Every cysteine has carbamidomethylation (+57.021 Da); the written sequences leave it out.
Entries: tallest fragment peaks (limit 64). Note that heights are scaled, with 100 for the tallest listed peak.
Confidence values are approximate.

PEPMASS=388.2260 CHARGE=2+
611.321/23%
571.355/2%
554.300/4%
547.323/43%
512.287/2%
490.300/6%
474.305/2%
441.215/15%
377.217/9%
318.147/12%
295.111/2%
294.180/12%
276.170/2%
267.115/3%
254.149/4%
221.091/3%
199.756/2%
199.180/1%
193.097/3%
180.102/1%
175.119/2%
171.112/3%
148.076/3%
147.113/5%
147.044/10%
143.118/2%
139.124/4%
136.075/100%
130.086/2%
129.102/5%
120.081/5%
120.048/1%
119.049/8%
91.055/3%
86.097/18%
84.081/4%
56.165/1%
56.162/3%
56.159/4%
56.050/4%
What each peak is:
86.097	L/I immonium
120.081	F immonium
175.119	y(1)
474.305	y(4)
571.355	y(5)
Peptide matches:
1. FGPSVLR (very likely, 90%)
Calculated monoisotopic mass: 774.4388 Da | Matched intensity: 9% | Bonds covered: 3 of 6 | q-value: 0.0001 | Order taken from the database: F1-G2, S4-L6

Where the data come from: The analysed material came from Schistosoma mansoni. Digest: trypsin. Tandem mass spectra were obtained on Q Exactive HF.